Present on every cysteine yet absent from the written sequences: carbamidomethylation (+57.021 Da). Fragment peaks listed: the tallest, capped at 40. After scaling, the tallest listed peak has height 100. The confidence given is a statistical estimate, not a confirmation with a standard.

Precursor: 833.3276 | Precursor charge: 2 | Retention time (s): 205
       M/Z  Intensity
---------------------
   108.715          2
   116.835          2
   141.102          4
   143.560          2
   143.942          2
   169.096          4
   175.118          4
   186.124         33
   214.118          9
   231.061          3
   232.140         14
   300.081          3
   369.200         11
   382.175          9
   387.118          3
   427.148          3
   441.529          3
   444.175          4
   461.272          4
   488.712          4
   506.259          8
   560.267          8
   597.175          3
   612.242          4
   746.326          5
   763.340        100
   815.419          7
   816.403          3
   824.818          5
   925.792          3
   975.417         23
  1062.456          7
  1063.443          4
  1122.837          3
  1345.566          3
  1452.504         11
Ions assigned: 763.340 y6; 186.124 a2; 975.417 y8; 232.140 y2; 369.200 y3; 214.118 b2; 506.259 y4; 1062.456 y9; 746.326 y6-NH3; 824.818 precursor-NH3^2+; 175.118 y1; 444.175 b4; 427.148 b4-NH3; 231.061 internal DD
Matches:
1. NVDDCSPDPCHHGR [0.99]
PTMs: only the fixed ones | Molecular formula: C64H96N24O25S2 | Calculated monoisotopic mass: 1664.6420 Da | Mass error: -0.8 ppm | Backbone bonds with an ion: 9 of 13 | Residues the ladder does not order: N1-V2, P7-D8, P9-C10

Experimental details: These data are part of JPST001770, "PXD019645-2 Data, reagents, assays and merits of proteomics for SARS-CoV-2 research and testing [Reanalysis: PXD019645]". Peptides were produced with trypsin as the protease. Tandem mass spectra were obtained on Orbitrap Fusion Lumos.